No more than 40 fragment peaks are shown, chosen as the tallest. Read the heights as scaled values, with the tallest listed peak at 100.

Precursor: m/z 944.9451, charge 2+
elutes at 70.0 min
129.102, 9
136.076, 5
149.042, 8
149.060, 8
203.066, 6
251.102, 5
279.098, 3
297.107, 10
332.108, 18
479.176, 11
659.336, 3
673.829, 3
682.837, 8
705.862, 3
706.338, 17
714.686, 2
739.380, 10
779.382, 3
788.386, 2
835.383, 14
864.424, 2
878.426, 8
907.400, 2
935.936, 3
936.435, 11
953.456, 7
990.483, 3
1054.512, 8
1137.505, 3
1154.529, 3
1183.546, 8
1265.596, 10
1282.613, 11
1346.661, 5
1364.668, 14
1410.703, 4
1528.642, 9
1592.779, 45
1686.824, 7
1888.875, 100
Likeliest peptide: SDEFKVETSNKVLDYD (secure, 99%)
Modifications: none | Molecular formula: C82H125N19O32 | Calculated monoisotopic mass: 1887.8738 Da | Matched intensity: 86% | Bonds covered: 13 of 15 | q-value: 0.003 | Neutral mass: 1887.876 Da | Residues whose order the peaks leave open: S1-D2, S9-N10
Interpreted peaks: 136.08 Imm-Y, 203.07 b2, 279.10 y2-H2O, 297.11 y2, 332.11 b3, 479.18 b4, 673.83 b12-H2O++, 682.84 b12++, 705.86 y12++, 706.34 b6, 739.38 b13++, 788.39 b14-NH3++, 835.38 b7, 878.43 b15++, 935.94 precursor-H2O++, 936.44 b8, 953.46 y8, 1054.51 y9, 1137.51 b10, 1183.55 y10, 1265.60 b11, 1282.61 y11, 1346.66 b12-H2O, 1364.67 b12, 1410.70 y12, 1592.78 b14, 1686.82 y14, 1888.88 precursor

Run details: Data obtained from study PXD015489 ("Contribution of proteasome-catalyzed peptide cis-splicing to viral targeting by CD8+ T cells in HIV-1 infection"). Sample from Homo sapiens. The sample: strain: CD4.221 HLA-C*03:03 transfectant; material: B cell line cells; treatment: HIV-1 NL4-3 infection; extract: HLA class I-bound peptides (W6/32 immunoprecipitation). A protease was not used on the sample before the peptides were measured. The measurements were made on Orbitrap Fusion Lumos.